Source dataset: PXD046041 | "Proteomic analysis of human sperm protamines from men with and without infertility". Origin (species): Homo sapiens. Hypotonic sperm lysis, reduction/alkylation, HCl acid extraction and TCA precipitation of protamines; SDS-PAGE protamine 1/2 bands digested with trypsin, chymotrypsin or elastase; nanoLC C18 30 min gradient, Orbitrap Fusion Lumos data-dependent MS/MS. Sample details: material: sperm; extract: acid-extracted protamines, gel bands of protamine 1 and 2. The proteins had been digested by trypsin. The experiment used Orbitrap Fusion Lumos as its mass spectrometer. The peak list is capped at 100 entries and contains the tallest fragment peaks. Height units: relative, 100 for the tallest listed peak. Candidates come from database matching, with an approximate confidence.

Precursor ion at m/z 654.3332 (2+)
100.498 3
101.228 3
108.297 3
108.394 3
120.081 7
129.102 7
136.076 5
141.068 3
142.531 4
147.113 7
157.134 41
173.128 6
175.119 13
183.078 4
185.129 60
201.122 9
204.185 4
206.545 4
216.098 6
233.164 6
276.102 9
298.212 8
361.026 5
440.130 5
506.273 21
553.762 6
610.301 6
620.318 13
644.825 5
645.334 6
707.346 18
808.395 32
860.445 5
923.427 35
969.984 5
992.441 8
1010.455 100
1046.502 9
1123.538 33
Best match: ALLSDTSNPAYR 0.99
PTMs: none
Chemical formula: C56H90N16O20
Calculated monoisotopic mass: 1306.6517 Da
Bonds covered: 8 of 11
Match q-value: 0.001
From protein: Sperm equatorial segment protein 1 (SPESP1, Q6UW49)
Organism: Homo sapiens
Measured neutral mass: 1306.652 Da
Labelled peaks: 136.08 is imm. Y, 157.13 is a2, 173.13 is int(LS-CO), 175.12 is y1, 185.13 is b2, 201.12 is int(LS), 298.21 is b3, 506.27 is y4, 553.76 is y10-NH3^2+, 610.30 is y11-NH3^2+, 620.32 is y5, 645.33 is precursor-H2O^2+, 707.35 is y6, 808.40 is y7, 923.43 is y8, 992.44 is y9-H2O, 1010.46 is y9, 1123.54 is y10